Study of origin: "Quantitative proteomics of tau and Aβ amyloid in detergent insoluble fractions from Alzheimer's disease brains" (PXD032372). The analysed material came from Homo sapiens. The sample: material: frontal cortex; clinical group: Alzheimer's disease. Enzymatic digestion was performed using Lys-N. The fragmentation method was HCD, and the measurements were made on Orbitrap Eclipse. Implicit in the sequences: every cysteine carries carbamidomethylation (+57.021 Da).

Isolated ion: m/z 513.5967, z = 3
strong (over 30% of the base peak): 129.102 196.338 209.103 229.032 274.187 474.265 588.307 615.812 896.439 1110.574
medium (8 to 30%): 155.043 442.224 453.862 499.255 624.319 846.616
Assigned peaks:
y2: 274.187
y4: 474.265
y5: 588.307
y8: 896.439
y10: 1110.574
y11²⁺: 624.319
y11-NH3²⁺: 615.812
Sequence: KYHTINGHNAEVR, probability 0.99
Chemical formula: C66H103N23O20
Calculated monoisotopic mass: 1537.7750 Da
Precursor mass error: -4.3 ppm
Backbone bonds with an ion: 6 of 12
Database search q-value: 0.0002
From protein: Heterogeneous nuclear ribonucleoproteins A2/B1 (HNRNPA2B1, P22626)
Protein positions: 173-185
Species: Homo sapiens
Precursor neutral mass: 1537.768 Da